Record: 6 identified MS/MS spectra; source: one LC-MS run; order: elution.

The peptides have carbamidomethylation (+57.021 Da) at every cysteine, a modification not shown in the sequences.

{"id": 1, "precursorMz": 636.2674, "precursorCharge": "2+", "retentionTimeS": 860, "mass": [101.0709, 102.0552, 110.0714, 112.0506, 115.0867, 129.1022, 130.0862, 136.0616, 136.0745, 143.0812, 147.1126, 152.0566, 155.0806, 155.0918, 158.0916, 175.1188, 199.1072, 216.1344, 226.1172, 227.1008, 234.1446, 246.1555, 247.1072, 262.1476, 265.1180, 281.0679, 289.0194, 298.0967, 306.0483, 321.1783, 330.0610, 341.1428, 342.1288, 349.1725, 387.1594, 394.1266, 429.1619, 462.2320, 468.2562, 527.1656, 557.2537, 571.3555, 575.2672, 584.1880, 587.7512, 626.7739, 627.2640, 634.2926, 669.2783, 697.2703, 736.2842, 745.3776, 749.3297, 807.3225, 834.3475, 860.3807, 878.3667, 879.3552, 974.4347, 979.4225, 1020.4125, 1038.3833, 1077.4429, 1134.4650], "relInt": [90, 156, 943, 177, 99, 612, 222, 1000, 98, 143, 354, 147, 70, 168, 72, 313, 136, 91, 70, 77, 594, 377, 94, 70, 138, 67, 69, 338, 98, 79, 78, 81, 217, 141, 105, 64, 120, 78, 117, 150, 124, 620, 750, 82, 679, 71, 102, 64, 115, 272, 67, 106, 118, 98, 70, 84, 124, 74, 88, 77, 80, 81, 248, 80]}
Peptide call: HCNN[+0.9840]GIPEDSK (confidence 0.95)
Elemental formula: C50H78N16O21S
Protein match: Protein Niban 2 (NIBAN2, Q96TA1)
Position in protein: 193-203
Peak assignments: 102.06 immonium E, 110.07 immonium H, 129.10 y1-H2O, 130.09 y1-NH3, 147.11 y1, 216.13 y2-H2O, 234.14 y2, 298.10 b2, 342.13 int. PED, 349.17 y3, 394.13 b3-H2O, 429.16 int. PEDS, 527.17 b4, 557.25 y5-H2O, 575.27 y5, 584.19 b5, 627.26 precursor-H2O++, 669.28 a6, 697.27 b6, 745.38 y7, 974.43 y9, 1038.38 b9, 1134.47 y10

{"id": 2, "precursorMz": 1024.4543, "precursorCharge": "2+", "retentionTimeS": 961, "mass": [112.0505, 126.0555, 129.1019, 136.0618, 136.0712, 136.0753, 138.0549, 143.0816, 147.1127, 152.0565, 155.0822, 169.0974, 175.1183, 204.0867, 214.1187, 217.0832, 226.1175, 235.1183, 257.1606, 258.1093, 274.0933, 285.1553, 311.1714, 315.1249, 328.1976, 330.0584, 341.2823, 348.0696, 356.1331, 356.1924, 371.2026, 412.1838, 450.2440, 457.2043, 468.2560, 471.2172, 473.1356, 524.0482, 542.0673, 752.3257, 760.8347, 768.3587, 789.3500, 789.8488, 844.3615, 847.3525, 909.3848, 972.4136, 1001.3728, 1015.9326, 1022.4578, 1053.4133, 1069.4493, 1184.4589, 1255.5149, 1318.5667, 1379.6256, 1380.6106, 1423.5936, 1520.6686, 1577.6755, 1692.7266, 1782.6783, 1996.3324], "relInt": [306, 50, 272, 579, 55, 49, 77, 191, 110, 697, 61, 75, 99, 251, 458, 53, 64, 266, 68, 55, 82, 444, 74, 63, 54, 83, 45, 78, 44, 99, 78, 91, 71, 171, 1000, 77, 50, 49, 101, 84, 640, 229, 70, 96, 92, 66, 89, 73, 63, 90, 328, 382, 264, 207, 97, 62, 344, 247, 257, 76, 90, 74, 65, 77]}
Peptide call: AAAAADGPPAADGEDGQDPHSK (confidence 0.99)
Elemental formula: C83H126N26O35
Protein match: Thioredoxin domain-containing protein 5 (TXNDC5, Q8NBS9)
Position in protein: 42-63
Peak assignments: 129.10 y1-H2O, 143.08 b2, 147.11 y1, 155.08 int. GP, 169.10 int. PA, 214.12 b3, 235.12 int. PH, 257.16 a4, 258.11 int. AAD, 285.16 b4, 328.20 a5, 356.19 b5, 371.20 y3, 412.18 int. PAADG, 450.24 y4-H2O, 468.26 y4, 471.22 b6, 752.33 y15-NH3++, 760.83 y15++, 768.36 y7, 789.35 y16++, 789.85 y16++ M+1, 909.38 y19-NH3++, 1015.93 precursor-NH3++, 1069.45 y10, 1255.51 y12, 1423.59 y14, 1520.67 y15, 1577.68 y16, 1692.73 y17

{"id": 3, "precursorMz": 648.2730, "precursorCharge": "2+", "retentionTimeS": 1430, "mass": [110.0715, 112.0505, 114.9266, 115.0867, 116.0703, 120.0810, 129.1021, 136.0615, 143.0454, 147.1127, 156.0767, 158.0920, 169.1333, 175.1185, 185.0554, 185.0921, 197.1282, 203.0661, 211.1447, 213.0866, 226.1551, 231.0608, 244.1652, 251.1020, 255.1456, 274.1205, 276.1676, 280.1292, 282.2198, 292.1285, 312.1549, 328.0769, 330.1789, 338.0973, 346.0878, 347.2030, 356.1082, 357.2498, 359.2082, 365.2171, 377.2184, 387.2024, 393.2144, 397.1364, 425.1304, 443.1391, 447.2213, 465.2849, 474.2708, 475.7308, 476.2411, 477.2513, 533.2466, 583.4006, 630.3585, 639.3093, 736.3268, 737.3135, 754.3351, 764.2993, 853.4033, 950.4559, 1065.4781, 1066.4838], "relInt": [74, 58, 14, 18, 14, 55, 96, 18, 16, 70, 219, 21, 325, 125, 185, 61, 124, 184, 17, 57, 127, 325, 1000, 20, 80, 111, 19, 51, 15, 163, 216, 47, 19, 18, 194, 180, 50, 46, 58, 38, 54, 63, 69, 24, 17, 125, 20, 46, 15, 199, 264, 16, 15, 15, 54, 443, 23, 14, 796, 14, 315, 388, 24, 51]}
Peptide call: DDDPVDYEATR (confidence 0.99)
Elemental formula: C53H78N14O24
Protein match: Polyglutamine-binding protein 1 (PQBP1, O60828)
Position in protein: 34-44
Peak assignments: 158.09 y1-NH3, 169.13 int. PV-CO, 175.12 y1, 185.09 int. DP-CO, 197.13 int. PV, 203.07 a2, 213.09 int. DP, 231.06 b2, 276.17 y2, 312.15 int. DPV, 328.08 b3-H2O, 330.18 y3-NH3, 346.09 b3, 347.20 y3, 425.13 b4-H2O, 443.14 b4, 475.73 y8++, 476.24 y4, 533.25 y9++, 639.31 y5, 736.33 y6-H2O, 737.31 y6-NH3, 754.34 y6, 853.40 y7, 950.46 y8, 1065.48 y9

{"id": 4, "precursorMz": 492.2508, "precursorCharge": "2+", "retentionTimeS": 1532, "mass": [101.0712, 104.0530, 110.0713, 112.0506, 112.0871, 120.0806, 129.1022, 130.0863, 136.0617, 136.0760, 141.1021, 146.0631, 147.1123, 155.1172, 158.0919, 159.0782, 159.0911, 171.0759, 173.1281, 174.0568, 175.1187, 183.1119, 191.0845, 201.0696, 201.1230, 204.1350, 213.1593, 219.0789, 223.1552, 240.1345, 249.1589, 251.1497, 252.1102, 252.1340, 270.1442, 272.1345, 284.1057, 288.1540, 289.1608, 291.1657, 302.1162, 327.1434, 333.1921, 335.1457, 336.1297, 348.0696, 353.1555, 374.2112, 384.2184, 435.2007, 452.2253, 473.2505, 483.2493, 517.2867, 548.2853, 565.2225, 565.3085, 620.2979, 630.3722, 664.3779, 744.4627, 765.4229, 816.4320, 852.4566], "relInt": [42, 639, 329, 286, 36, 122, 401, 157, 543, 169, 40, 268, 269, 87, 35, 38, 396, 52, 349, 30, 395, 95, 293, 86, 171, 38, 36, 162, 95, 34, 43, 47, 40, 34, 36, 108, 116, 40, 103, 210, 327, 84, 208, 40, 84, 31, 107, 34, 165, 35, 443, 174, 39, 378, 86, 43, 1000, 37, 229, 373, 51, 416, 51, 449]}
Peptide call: MSTVLYNR (confidence 0.99)
Elemental formula: C42H70N12O13S
Protein match: NudC domain-containing protein 1 (NUDCD1, Q96RS6)
Position in protein: 526-533
Peak assignments: 104.05 immonium M, 112.09 immonium R-NH3, 136.08 immonium Y, 158.09 y1-NH3, 173.13 int. TV-CO, 175.12 y1, 183.11 int. TV-H2O, 191.08 a2, 201.07 b2-H2O, 201.12 int. TV, 213.16 int. VL, 219.08 b2, 270.14 int. STV-H2O, 272.13 y2-NH3, 288.15 int. STV, 289.16 y2, 302.12 b3-H2O, 374.21 y6-H2O++, 435.20 y3-NH3, 452.23 y3, 483.25 precursor-H2O++, 548.29 y4-NH3, 565.31 y4, 664.38 y5, 765.42 y6, 852.46 y7

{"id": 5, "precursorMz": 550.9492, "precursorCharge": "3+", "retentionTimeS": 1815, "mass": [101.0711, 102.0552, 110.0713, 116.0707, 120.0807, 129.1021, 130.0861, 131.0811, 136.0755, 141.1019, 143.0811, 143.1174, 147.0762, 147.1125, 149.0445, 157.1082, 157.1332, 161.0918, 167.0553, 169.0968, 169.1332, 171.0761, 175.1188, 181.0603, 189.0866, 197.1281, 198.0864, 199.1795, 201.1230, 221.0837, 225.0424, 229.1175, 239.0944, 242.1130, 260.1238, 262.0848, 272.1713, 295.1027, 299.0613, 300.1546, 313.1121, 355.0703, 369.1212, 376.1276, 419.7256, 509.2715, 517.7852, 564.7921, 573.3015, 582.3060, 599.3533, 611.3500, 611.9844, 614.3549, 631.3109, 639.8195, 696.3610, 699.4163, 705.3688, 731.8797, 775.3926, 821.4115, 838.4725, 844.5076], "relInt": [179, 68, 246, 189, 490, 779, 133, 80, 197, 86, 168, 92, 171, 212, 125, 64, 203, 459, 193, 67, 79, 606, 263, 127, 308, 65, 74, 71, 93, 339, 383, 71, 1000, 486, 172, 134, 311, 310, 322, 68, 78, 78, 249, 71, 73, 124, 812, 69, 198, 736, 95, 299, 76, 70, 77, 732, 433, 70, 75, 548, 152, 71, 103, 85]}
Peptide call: TSALDEPVSHWRPR (confidence 0.99)
Elemental formula: C72H111N23O22
Protein match: Lipid scramblase CLPTM1L (CLPTM1L, Q96KA5)
Position in protein: 160-173
Peak assignments: 102.06 immonium E, 110.07 immonium H, 157.11 y1-H2O, 161.09 a2, 169.13 int. PV-CO, 171.08 b2-H2O, 175.12 y1, 189.09 b2, 197.13 int. PV, 201.12 int. LD-CO, 229.12 int. LD, 242.11 b3-H2O, 260.12 b3, 272.17 y2, 300.15 int. ALD, 419.73 y6++, 509.27 y8-NH3++, 517.79 y8++, 573.30 y9-H2O++, 582.31 y9++, 614.35 y4, 631.31 y10-NH3++, 639.82 y10++, 696.36 y11++, 731.88 y12++, 775.39 y13++, 821.41 y6-NH3

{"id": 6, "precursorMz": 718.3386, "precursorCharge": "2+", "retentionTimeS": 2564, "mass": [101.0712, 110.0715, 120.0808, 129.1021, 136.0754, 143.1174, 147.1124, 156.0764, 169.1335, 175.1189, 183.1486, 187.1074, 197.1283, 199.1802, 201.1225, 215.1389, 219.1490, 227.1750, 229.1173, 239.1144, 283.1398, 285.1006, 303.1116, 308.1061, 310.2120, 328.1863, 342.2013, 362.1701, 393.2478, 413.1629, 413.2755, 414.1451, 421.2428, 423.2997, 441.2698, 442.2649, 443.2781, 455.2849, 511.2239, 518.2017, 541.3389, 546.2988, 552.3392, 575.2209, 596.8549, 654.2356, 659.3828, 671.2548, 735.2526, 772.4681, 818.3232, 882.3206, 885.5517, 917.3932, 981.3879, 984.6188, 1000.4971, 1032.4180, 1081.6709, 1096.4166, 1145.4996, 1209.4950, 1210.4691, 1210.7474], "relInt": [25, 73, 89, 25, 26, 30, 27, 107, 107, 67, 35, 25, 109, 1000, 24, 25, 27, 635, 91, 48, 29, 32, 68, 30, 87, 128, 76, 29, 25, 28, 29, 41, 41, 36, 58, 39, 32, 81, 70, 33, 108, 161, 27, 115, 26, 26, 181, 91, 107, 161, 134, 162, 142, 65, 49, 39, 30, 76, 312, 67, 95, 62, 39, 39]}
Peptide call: LILDVFCGSQM[+15.9949]H (confidence 0.99)
Elemental formula: C62H98N16O19S2
Protein match: Glucose-6-phosphate 1-dehydrogenase (G6PD, P11413)
Position in protein: 440-451
Peak assignments: 101.07 immonium Q, 110.07 immonium H, 120.08 immonium F, 156.08 y1, 199.18 a2, 201.12 int. LD-CO, 227.18 b2, 229.12 int. LD, 239.11 y2-CH4SO, 285.10 y2-H2O, 303.11 y2, 308.11 int. FC, 328.19 int. LDV, 342.20 int. ILD, 362.17 int. DVF, 414.15 y3-NH3, 441.27 int. ILDV, 455.28 b4, 511.22 y5-CH4SO, 518.20 y4, 575.22 y5, 671.25 y6-CH4SO, 735.25 y6, 818.32 y7-CH4SO, 882.32 y7, 917.39 y8-CH4SO, 981.39 y8, 1032.42 y9-CH4SO, 1096.42 y9, 1145.50 y10-CH4SO, 1209.50 y10

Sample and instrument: Derived from Homo sapiens. Sample conditions: run type: fraction series; strain: HCCLM3; material: cells; health: hepatocellular carcinoma; method: Q Exactive, data-dependent LC-MS/MS. Fragmentation technique: HCD.